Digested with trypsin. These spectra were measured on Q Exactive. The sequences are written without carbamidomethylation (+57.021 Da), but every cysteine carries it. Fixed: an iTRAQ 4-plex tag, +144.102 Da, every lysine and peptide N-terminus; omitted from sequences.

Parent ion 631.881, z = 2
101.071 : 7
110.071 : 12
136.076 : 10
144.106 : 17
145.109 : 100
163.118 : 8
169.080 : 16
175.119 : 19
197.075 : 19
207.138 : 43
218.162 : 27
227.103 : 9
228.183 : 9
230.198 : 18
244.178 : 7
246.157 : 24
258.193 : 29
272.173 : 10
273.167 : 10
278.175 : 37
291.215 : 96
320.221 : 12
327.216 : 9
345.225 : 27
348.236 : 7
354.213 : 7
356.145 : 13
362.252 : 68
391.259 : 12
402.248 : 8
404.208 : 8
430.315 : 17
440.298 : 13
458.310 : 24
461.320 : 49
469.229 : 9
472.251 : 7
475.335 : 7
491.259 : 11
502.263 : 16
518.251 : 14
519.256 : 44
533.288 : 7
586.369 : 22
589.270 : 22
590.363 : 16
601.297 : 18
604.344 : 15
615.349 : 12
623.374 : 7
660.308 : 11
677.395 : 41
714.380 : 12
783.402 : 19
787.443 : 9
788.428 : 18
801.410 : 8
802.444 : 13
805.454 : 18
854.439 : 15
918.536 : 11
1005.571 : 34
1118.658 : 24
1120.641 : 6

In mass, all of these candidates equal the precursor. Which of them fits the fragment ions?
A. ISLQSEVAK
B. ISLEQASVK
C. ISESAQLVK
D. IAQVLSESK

Chosen: A (ISLQSEVAK). Matches among the b and y ions: 13 for A, 7 for B, 5 for C and 4 for D.

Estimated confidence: 99%
Ions assigned: 101.071 -> immonium Q; 145.109 -> intact tag; 230.198 -> a(1); 258.193 -> b(1); 291.215 -> y(1); 327.216 -> b(2)-H2O; 345.225 -> b(2); 362.252 -> y(2); 430.315 -> a(3); 440.298 -> b(3)-H2O; 458.310 -> b(3); 461.320 -> y(3); 586.369 -> b(4); 590.363 -> y(4); 623.374 -> precursor-NH3++; 677.395 -> y(5); 787.443 -> y(6)-H2O; 788.428 -> y(6)-NH3; 802.444 -> b(6); 805.454 -> y(6); 918.536 -> y(7); 1005.571 -> y(8)